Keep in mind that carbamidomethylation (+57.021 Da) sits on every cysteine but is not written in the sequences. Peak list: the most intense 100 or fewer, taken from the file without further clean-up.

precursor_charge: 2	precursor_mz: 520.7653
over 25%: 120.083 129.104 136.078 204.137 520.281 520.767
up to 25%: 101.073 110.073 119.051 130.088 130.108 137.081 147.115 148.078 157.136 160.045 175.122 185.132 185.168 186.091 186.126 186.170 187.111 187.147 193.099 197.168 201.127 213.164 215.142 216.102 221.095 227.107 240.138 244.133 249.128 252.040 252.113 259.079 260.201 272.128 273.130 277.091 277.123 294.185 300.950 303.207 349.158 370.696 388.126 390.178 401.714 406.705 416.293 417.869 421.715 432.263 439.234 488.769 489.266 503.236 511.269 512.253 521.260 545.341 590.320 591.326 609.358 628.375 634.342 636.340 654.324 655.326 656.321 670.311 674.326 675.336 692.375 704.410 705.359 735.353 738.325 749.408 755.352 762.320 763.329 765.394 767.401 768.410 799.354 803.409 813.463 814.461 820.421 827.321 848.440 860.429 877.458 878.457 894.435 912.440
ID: YGQM[Oxidation]ELVGK (near certain, 99%)
Modified residues: oxidation on M4
Monoisotopic mass: 1039.5008 Da
Precursor error: +14.6 ppm
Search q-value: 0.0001
Protein: SRPBCC domain-containing protein (RAK27_13195, A0AAW9KBR0)
Location: 117-125
Observed mass: 1039.516 Da
Residues whose order the peaks leave open: none
Matched peaks: 136.078 imm. Y | 129.104 y_1-H2O+ | 204.137 y_2+ | 520.767 prec++ | 147.115 y_1+ | 877.458 y_8+ | 303.207 y_3+ | 692.375 y_6+ | 130.088 y_1-NH3+ | 813.463 y_8-CH4SO+ | 401.714 y_7-H2O++ | 101.073 imm. Q | 221.095 b_2+ | 488.769 prec-CH4SO++ | 512.253 prec-NH3++ | 545.341 y_5+ | 878.457 y_8+ M+1 | 193.099 a_2+ | 349.158 b_3+ | 186.126 y_2-H2O+ | 628.375 y_6-CH4SO+ | 416.293 y_4+ | 674.326 b_6-CH4SO+ | 137.081 imm. Y M+1 | 390.178 int(M[Oxidation]EL) | 814.461 y_8-CH4SO+ M+1 | 803.409 y_7-NH3+ | 738.325 b_6+ | 860.429 y_8-NH3+ | 187.111 y_2-NH3+ | 439.234 y_8++ | 130.108 y_1-H2O+ M+1

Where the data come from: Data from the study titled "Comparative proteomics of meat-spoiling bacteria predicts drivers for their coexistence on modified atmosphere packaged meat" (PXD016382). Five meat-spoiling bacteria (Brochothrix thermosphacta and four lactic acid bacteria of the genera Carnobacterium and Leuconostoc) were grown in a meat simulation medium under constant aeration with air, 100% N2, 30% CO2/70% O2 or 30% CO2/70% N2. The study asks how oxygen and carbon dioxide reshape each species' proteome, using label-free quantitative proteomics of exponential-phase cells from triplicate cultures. Sample details: material: bacterial cells; medium: meat simulation medium; time: exponential growth phase. The sample was digested using trypsin. The peptide ions were fragmented by HCD; the mass spectrometer was Q Exactive HF-X.